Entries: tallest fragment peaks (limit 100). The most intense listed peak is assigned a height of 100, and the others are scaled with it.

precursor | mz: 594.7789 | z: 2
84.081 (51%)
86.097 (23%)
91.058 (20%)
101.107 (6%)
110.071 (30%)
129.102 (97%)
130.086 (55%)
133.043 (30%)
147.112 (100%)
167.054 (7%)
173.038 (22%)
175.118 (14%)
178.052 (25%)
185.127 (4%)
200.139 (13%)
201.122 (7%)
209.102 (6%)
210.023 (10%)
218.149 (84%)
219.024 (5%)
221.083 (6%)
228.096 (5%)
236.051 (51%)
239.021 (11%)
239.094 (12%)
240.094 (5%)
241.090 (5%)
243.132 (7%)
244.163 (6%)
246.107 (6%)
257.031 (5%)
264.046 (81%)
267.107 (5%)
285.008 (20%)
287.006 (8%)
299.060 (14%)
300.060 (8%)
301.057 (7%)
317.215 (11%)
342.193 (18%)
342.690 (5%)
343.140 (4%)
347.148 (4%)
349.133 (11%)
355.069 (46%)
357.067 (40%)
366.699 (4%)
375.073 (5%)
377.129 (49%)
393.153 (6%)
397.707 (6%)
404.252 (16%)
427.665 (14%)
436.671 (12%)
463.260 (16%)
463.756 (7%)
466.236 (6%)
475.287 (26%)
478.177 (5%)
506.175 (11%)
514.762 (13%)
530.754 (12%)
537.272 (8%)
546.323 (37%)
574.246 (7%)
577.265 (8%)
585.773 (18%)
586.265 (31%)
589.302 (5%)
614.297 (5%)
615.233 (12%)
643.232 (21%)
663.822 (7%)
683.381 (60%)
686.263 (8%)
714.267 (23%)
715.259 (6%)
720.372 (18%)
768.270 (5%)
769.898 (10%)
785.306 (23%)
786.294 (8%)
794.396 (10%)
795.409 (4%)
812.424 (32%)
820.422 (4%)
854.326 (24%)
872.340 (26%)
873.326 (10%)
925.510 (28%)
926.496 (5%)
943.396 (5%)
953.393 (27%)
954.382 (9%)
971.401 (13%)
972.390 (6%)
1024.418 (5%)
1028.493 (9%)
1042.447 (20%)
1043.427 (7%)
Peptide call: CC(cam)LEHAASVAK (99%)
Mods: carbamidomethylation on C2
Precursor mass error: +0.4 ppm
Intensity explained: 73%
Backbone bonds with an ion: 9 of 10
Residues whose order the peaks leave open: C1-C2
Peak assignments:
| m/z | ion |
|---|---|
| 147.112 | y(1) |
| 218.149 | y(2) |
| 317.215 | y(3) |
| 404.252 | y(4) |
| 475.287 | y(5) |
| 546.323 | y(6) |
| 683.381 | y(7) |
| 342.193 | y(7)++ |
| 812.424 | y(8) |
| 925.510 | y(9) |
| 463.260 | y(9)++ |
| 264.046 | b(2) |
| 377.129 | b(3) |
| 506.175 | b(4) |
| 643.232 | b(5) |
| 714.267 | b(6) |
| 785.306 | b(7) |
| 393.153 | b(7)++ |
| 872.340 | b(8) |
| 436.671 | b(8)++ |
| 971.401 | b(9) |
| 1042.447 | b(10) |
| 129.102 | y(1)-H2O |
| 130.086 | y(1)-NH3 |
| 200.139 | y(2)-H2O |
| 201.122 | y(2)-NH3 |
| 795.409 | y(8)-NH3 |
| 397.707 | y(8)-H2O++ |
| 854.326 | b(8)-H2O |
| 427.665 | b(8)-H2O++ |
| 953.393 | b(9)-H2O |
| 1024.418 | b(10)-H2O |
| 236.051 | a(2) |
| 349.133 | a(3) |
| 478.177 | a(4) |
| 615.233 | a(5) |
| 686.263 | a(6) |
| 943.396 | a(9) |
| 585.773 | p-H2O++ |
| 586.265 | p-NH3++ |
| 209.102 | int(HA) |
| 243.132 | int(LE) |
| 267.107 | int(EH) |
| 84.081 | immonium K-NH3 |
| 86.097 | immonium L/I |
| 101.107 | immonium K |
| 110.071 | immonium H |
| 133.043 | immonium C(cam) |
| 342.690 | y(7)++ iso1 |
| 463.756 | y(9)++ iso1 |
| 715.259 | b(6) iso1 |
| 954.382 | b(9)-H2O iso1 |
| 972.390 | b(9) iso1 |

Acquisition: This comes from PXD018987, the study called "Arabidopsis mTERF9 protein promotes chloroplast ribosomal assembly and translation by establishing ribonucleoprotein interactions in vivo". Organism of origin: Arabidopsis thaliana. The measurements were made on Q Exactive.